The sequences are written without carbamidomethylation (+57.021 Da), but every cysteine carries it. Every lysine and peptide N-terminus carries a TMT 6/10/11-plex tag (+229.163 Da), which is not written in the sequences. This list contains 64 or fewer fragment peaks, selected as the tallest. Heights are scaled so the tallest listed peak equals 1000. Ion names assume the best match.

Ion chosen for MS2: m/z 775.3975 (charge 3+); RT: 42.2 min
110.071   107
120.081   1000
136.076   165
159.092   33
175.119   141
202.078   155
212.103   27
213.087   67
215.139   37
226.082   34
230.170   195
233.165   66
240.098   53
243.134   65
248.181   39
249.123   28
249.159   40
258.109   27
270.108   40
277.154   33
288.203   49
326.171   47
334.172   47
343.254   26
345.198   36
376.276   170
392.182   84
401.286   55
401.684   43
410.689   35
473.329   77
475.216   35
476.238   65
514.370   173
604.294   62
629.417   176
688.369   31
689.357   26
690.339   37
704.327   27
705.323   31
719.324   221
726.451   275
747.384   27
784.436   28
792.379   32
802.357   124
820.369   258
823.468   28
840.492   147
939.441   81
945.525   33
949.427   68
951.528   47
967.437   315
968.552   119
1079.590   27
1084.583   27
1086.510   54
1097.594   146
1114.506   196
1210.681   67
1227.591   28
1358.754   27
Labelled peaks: F immonium at 120.081 | y1 at 175.119 | int NP at 212.103 | int PD at 213.087 | int IE-CO at 215.139 | intact tag at 230.170 | int EQ-H2O at 240.098 | int IE at 243.134 | int TF at 249.123 | int EQ at 258.109 | y2 at 288.203 | int PDI at 326.171 | b1 at 345.198 | y3 at 401.286 | b2 at 476.238 | y4 at 514.370 | b3 at 604.294 | b4 at 719.324 | y6 at 726.451 | a5 at 792.379 | b5-H2O at 802.357 | b5 at 820.369 | y7-NH3 at 823.468 | y7 at 840.492 | a6 at 939.441 | b6-H2O at 949.427 | y8-NH3 at 951.528 | b6 at 967.437 | y8 at 968.552 | y9-H2O at 1079.590 | a7 at 1086.510 | y9 at 1097.594 | b7 at 1114.506 | y10 at 1210.681 | b8 at 1227.591
Suggested sequence: DMQDTFFIEQNPDILLR
Conf.: almost certain
Chemical formula: C101[13C]4H163N24[15N]O32S; Calculated mass: 2323.1721 Da; Share of listed intensity explained: 72%; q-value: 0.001; Measured neutral mass: 2323.171 Da; Order taken from the database: P12-D13

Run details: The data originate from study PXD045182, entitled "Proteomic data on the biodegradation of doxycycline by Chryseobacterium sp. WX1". Species of origin: Chryseobacterium sp. P567. Proteins were subjected to digestion with trypsin. Fragmentation: HCD; instrument: Orbitrap Exploris 480.